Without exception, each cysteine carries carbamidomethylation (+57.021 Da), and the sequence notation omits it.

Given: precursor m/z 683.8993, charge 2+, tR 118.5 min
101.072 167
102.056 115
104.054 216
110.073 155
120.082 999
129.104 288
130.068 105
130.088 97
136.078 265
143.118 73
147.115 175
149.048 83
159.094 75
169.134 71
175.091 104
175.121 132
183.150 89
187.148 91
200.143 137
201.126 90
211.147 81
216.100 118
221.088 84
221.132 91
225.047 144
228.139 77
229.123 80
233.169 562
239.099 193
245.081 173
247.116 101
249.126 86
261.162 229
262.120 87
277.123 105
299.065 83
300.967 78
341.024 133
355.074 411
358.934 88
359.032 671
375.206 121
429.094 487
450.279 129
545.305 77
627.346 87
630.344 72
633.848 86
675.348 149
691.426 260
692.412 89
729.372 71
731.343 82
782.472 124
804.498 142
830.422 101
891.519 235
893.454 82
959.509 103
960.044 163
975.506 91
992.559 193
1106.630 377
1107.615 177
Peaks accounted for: 120.082 imm. F; 233.169 a2; 1106.630 y11; 129.104 y1-H2O; 691.426 y7; 891.519 y9; 261.162 b2; 992.559 y10; 147.115 y1; 804.498 y8; 450.279 y4; 375.206 b3; 130.088 y1-NH3; 627.346 y12^2; 545.305 y11-NH3^2
Proposed peptide: IFNTSLGAIFGVK (prob. 99%)
Elemental formula: C65H103N15O17; Calculated monoisotopic mass: 1365.7656 Da; Protein: Sulfide:quinone oxidoreductase, mitochondrial (SQOR, Q9Y6N5); Protein positions: 228-240; Neutral mass: 1365.784 Da; Order not fixed by the main ion series: G7-I9, F10-V12

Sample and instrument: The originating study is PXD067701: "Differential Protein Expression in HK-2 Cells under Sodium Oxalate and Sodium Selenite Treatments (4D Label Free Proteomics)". organism=Homo sapiens. The peptides result from digestion with trypsin. These are HCD spectra acquired on Q Exactive.